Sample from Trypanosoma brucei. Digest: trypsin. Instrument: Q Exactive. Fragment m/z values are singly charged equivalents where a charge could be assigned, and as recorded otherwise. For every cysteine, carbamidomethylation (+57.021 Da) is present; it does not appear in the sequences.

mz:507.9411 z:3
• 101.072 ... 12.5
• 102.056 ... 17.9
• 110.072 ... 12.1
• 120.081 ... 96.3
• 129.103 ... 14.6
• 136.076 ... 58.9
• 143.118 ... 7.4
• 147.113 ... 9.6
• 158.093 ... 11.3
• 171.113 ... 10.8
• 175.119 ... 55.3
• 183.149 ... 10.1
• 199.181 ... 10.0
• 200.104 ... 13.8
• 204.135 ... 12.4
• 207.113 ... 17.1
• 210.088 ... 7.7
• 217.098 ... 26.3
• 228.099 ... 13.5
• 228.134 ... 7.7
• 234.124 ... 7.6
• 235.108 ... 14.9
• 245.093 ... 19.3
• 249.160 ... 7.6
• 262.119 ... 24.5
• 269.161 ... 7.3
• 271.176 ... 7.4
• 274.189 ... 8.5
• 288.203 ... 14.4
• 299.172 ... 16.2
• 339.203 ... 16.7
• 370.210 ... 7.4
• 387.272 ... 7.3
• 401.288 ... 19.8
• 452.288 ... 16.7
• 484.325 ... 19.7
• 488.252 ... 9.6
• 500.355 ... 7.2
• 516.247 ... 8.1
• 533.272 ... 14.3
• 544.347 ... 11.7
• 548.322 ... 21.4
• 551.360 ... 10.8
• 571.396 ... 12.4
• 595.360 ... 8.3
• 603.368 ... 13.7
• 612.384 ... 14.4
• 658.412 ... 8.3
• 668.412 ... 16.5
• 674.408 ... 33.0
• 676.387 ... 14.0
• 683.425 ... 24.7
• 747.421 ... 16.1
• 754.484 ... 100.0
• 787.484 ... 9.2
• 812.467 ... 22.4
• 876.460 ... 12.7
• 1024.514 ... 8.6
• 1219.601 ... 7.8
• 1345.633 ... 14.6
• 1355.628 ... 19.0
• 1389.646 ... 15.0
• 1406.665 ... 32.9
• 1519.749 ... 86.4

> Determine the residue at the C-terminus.
R = arginine.

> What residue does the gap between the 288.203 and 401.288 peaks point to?
The two peaks differ by 113.085; this matches leucine or isoleucine (L/I), residue mass 113.084.

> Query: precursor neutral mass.
Taking the proton mass 1.00728 off the m/z and then multiplying by 3 gives 1520.801 Da.

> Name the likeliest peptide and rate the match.
* YALNALEAQM(ox)ILR, probability 99%

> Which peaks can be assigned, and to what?
101.07 (Imm-Q), 102.06 (Imm-E), 136.08 (Imm-Y), 158.09 (y1-NH3), 175.12 (y1), 207.11 (a2), 217.10 (b2-H2O), 235.11 (b2), 271.18 (y2-NH3), 288.20 (y2), 299.17 (internal ALN), 370.21 (internal ALNA), 401.29 (y3), 484.33 (y4-CH4SO), 516.25 (b5-NH3), 533.27 (b5), 548.32 (y4), 612.38 (y5-CH4SO), 676.39 (y5), 683.43 (y6-CH4SO), 747.42 (y6), 812.47 (y7-CH4SO), 876.46 (y7)